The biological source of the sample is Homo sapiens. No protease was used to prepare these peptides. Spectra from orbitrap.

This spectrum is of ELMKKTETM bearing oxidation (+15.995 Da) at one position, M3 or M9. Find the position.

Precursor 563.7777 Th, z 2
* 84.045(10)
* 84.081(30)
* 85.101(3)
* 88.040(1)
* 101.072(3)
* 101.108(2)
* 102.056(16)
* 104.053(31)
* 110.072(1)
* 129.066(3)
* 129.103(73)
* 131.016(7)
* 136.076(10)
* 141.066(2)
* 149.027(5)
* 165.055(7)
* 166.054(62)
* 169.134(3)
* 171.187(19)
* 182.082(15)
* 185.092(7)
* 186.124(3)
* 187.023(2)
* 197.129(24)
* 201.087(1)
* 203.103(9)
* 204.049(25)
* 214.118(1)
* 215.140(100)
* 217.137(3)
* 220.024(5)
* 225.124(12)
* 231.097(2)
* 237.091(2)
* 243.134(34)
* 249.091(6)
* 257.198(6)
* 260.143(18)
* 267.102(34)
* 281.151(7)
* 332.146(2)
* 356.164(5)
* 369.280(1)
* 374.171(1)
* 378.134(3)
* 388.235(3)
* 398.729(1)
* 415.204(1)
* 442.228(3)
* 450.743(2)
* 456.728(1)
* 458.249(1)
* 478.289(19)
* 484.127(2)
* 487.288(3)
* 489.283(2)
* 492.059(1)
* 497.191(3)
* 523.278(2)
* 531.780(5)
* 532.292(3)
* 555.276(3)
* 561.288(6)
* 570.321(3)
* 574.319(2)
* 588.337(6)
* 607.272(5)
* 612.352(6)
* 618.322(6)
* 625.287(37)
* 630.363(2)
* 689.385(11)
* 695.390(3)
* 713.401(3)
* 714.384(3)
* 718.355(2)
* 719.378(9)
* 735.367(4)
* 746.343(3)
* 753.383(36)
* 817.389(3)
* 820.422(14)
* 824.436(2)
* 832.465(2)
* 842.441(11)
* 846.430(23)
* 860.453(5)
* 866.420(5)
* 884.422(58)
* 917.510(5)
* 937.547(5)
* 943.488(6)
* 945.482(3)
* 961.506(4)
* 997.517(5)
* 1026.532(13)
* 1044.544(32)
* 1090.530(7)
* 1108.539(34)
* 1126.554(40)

The modification resides on M9; written in full, ELMKKTETM(+15.99). The site that agrees with y1 at 166.054, y5 at 625.287 and y6 at 753.383 is M9 and not M3.

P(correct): 0.99
Labelled peaks:
  84.045 E-H2O immonium
  84.081 K-NH3 immonium
  101.108 K immonium
  102.056 a1
  104.053 M immonium
  166.054 y1
  203.103 y2-CH4SO
  215.140 a2
  225.124 b2-H2O
  231.097 int TE
  243.134 b2
  249.091 y2-H2O
  257.198 int KK
  260.143 int MK
  267.102 y2
  332.146 y3-CH4SO
  356.164 b3-H2O
  374.171 b3
  378.134 y3-H2O
  487.288 int KKTE
  489.283 int MKKT
  497.191 y4
  531.780 parent-CH4SO++
  561.288 y5-CH4SO
  607.272 y5-H2O
  612.352 b5-H2O
  625.287 y5
  630.363 b5
  689.385 y6-CH4SO
  713.401 b6-H2O
  714.384 b6-NH3
  735.367 y6-H2O
  753.383 y6
  820.422 y7-CH4SO
  832.465 a7
  842.441 b7-H2O
  860.453 b7
  866.420 y7-H2O
  884.422 y7
  943.488 b8-H2O
  961.506 b8
  997.517 y8
  1126.554 parent